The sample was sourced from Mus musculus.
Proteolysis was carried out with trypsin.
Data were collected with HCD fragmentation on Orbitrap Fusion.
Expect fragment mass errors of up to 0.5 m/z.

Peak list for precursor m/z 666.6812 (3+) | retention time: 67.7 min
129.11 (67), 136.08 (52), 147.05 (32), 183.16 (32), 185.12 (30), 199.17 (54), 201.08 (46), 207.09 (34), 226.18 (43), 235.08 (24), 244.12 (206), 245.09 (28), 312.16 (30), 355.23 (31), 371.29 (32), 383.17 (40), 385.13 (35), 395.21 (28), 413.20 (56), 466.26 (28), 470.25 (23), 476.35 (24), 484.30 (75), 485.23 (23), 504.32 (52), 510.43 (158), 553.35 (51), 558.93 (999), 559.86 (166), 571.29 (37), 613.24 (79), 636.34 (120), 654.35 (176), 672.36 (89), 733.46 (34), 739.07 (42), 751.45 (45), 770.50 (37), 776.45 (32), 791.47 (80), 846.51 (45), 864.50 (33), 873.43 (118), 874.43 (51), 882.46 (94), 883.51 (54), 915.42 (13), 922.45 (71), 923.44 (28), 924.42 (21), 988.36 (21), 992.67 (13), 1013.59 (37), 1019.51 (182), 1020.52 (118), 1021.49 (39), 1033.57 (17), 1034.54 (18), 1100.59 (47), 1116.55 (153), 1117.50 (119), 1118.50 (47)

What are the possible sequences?
TPTLASTPIPPMSEAPYPK (prob. 0.99)

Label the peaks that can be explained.
129.11 y(1)-H2O | 136.08 Y immonium | 147.05 y(1) | 199.17 b(2) | 226.18 y(2)-H2O | 244.12 y(2) | 395.21 b(4)-H2O | 413.20 b(4) | 466.26 b(5)-H2O | 484.30 b(5) | 485.23 b(5) iso1 | 504.32 y(4) | 510.43 y(9)++ | 553.35 b(6)-H2O | 558.93 y(10)++ | 571.29 b(6) | 654.35 b(7)-H2O | 672.36 b(7) | 751.45 b(8)-H2O | 791.47 y(7) | 864.50 b(9)-H2O | 882.46 b(9) | 883.51 b(9) iso1 | 922.45 y(8) | 923.44 y(8) iso1 | 1019.51 y(9) | 1020.52 y(9) iso1 | 1116.55 y(10) | 1117.50 y(10) iso1

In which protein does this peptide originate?
Nestin (Nes, Q6P5H2), residues 383 to 401.